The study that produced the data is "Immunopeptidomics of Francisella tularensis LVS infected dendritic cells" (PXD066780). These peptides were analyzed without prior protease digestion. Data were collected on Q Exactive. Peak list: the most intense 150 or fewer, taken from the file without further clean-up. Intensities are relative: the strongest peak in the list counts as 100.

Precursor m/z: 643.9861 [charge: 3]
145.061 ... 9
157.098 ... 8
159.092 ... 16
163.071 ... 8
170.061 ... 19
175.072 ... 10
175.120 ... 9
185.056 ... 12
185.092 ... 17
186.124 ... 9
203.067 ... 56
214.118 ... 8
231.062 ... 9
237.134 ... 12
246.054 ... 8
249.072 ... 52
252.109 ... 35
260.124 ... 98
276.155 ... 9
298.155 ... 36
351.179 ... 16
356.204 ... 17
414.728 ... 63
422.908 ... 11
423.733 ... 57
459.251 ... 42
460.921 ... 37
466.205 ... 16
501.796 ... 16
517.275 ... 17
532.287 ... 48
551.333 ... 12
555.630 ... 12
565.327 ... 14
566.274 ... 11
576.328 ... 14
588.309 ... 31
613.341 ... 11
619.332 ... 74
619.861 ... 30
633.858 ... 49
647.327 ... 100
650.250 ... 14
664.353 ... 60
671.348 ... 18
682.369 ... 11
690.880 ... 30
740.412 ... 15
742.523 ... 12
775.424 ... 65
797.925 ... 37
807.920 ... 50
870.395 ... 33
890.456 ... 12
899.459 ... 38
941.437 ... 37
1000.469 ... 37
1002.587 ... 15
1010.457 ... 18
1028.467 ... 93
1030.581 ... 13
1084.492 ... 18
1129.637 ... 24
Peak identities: 249.072 y2 +DD, 1084.492 y10, 356.204 b3 +AQR, 647.327 b6 +AGY, 775.424 b7 +K, 423.733 b8^2+ +A, 459.251 b9^2+ +A, 1030.581 b10 +I, 565.327 b11^2+ +V, 633.858 b12^2+ +H, 690.880 b13^2+ +N, 740.412 b14^2+ +V, 797.925 b15^2+ +D, 231.062 y2-18, 414.728 b8-18^2+, 682.369 b13-17^2+, 619.332 a6, 1002.587 a10, 351.179 internal VHN, 466.205 internal HNVD
Candidate: AQRAGYKAAIVHNVDSDD
Probability correct: 99%
Elemental formula: C81H128N26O29 | Intensity explained: 40% | Organism: Mus musculus | Precursor neutral mass: 1928.936 Da | Order not fixed by the main ion series: A1-R3, A4-Y6